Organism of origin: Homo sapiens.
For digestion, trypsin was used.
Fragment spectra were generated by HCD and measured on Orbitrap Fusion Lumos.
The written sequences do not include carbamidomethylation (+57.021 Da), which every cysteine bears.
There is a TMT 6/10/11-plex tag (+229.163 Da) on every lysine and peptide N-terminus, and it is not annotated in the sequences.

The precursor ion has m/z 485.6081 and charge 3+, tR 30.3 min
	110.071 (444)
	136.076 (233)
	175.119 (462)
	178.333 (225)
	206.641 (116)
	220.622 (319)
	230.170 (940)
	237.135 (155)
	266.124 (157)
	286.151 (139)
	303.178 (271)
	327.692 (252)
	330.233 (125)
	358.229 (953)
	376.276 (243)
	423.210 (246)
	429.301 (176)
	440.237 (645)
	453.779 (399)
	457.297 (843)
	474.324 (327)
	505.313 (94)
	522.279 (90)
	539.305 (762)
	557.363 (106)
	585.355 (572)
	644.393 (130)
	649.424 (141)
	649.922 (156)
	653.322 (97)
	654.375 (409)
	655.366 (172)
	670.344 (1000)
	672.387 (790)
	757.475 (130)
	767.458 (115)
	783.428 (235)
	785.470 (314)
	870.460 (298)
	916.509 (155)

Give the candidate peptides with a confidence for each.
QVQSLMVHQR
Match probability: 99%

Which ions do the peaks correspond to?
110.071 -> immonium H, 175.119 -> y_1, 220.622 -> y_3++, 230.170 -> tag ion, 237.135 -> int VH, 266.124 -> int HQ, 286.151 -> y_2-NH3, 303.178 -> y_2, 330.233 -> a_1, 358.229 -> b_1, 423.210 -> y_3-NH3, 429.301 -> a_2, 440.237 -> y_3, 457.297 -> b_2, 522.279 -> y_4-NH3, 539.305 -> y_4, 557.363 -> a_3, 585.355 -> b_3, 644.393 -> a_4, 653.322 -> y_5-NH3, 654.375 -> b_4-H2O, 655.366 -> b_4-NH3, 670.344 -> y_5, 672.387 -> b_4, 757.475 -> a_5, 767.458 -> b_5-H2O, 783.428 -> y_6, 785.470 -> b_5, 870.460 -> y_7, 916.509 -> b_6

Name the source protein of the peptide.
SWI/SNF-related matrix-associated actin-dependent regulator of chromatin subfamily E member 1 (SMARCE1, Q969G3), residues 230 to 239.

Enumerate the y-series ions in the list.
y1, y2, y3, y4, y5, y6 and y7.

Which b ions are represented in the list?
b1, b2, b3, b4, b5 and b6.

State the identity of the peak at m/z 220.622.
Assignment for m/z 220.622: y_3++, i.e. the last 3 residues (HQR), charge 2+.